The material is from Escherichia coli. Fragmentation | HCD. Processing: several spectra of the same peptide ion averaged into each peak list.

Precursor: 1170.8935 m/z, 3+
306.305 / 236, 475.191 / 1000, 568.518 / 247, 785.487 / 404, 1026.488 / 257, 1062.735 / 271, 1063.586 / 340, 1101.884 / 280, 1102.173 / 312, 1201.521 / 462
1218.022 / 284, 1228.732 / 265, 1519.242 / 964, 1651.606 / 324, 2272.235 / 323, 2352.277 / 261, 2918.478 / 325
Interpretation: Q[-17.0265]PHEPQSDEVAKENNGYALEDLYDANGVLIAK (prob. 0.60)
Explained peaks: 475.191 [b4+] | 785.487 [y8+] | 1063.586 [y10+] | 1201.521 [b11+]